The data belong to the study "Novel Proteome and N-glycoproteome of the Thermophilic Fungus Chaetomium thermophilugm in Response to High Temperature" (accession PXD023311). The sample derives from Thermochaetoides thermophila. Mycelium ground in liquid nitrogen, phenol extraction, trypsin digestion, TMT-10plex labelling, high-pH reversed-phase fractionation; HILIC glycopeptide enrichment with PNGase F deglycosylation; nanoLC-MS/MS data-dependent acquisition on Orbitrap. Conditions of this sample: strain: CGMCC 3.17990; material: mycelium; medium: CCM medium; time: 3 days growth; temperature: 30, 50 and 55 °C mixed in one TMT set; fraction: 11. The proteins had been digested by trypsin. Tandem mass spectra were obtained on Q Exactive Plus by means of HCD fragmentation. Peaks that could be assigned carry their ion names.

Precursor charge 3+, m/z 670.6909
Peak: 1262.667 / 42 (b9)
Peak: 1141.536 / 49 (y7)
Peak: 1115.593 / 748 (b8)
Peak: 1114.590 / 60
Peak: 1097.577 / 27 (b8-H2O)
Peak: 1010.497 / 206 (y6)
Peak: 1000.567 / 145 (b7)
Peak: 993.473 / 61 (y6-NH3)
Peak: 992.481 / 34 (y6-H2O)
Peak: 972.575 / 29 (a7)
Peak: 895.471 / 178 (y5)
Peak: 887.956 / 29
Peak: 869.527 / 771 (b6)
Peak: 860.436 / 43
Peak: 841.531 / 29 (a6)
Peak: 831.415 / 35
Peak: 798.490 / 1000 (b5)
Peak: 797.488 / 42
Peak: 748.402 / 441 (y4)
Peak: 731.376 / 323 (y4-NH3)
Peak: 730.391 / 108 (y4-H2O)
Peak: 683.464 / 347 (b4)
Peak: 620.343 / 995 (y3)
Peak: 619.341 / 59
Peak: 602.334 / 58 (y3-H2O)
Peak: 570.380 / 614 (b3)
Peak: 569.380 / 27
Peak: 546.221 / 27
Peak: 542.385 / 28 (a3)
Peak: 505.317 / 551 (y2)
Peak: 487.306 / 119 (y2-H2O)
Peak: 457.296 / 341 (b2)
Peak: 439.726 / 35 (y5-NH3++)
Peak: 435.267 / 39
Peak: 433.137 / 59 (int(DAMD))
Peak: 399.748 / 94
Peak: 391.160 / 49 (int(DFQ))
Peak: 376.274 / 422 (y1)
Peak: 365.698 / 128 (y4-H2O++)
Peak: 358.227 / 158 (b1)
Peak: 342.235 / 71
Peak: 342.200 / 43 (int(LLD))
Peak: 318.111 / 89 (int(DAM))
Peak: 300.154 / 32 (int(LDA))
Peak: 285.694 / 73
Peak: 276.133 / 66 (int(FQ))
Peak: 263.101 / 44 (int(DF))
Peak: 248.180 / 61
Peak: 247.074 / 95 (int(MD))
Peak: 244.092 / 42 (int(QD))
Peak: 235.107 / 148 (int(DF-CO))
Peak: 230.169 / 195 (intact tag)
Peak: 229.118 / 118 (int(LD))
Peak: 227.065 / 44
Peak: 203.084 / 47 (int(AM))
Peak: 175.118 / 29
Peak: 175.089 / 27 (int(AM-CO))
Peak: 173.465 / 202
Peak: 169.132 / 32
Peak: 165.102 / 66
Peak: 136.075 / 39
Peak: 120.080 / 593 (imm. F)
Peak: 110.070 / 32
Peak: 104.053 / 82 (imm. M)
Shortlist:
- (tmt)-QVLLDAMDFQDEK(tmt) (99%)
Mods: a TMT 6/10/11-plex tag on the N-terminus and a TMT 6/10/11-plex tag on K13 | Formula: C83[13C]8H146N18[15N]2O28S | Precursor mass error: -1.8 ppm | Explained intensity: 90% | Bond coverage: 12 of 12 | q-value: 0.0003 | From protein: Actin cytoskeleton-regulatory complex protein PAN1 (CTHT_0023240, G0S4R3) | Location: 632-644 | Neutral mass: 2009.051 Da | Residues the ladder does not order: none